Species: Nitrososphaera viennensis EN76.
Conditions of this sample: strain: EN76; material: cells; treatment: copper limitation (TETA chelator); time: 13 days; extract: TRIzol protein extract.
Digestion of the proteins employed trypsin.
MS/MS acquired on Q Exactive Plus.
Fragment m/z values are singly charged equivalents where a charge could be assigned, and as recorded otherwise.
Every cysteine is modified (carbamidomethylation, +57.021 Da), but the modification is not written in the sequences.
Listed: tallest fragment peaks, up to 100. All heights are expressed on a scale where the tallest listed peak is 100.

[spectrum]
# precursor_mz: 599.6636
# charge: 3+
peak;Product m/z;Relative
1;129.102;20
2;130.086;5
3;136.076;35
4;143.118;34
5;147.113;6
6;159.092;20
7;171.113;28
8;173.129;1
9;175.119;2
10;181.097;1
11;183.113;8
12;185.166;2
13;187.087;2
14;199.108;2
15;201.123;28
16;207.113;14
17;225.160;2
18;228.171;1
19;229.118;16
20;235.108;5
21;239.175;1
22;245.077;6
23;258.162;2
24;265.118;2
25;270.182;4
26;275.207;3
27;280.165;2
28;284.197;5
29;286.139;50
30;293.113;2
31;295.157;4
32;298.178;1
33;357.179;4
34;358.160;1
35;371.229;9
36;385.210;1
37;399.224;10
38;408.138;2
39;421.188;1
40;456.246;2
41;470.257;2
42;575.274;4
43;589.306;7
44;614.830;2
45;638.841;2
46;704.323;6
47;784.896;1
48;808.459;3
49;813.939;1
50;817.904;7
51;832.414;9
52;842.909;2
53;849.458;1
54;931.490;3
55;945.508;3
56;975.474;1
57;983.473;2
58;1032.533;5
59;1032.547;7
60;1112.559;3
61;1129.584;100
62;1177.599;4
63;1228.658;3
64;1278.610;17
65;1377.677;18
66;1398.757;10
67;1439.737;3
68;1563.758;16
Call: VADIGLVPTVKEGENGAK
Reliability: 99%
Not ruled out: nothing close
Backbone bonds with an ion: 13 of 17; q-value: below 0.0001; Protein match: Putative ferredoxin-dependent sulfite reductase (sir, A0A060HMR1); Residues: 203-220; Species: Nitrososphaera viennensis; Observed mass: 1795.969 Da; Stretches of unproven order: G13-A17
Interpreted peaks: 147.113 y1, 575.274 y6, 704.323 y7, 832.414 y8, 931.490 y9, 1032.533 y10, 1129.584 y11, 1228.658 y12, 614.830 y12^2, 1398.757 y14, 813.939 y16^2, 849.458 y17^2, 171.113 b2, 286.139 b3, 399.224 b4, 456.246 b5, 129.102 y1-18, 130.086 y1-17, 201.123 y2-17, 1112.559 y11-17, 143.118 a2, 371.229 a4, 181.097 internal-PT-18, 199.108 internal-PT, 228.171 internal-VK, 229.118 internal-DI, 270.182 internal-GLV, 280.165 internal-VPT-18, 284.197 internal-IGL, 298.178 internal-VPT, 357.179 internal-ADIG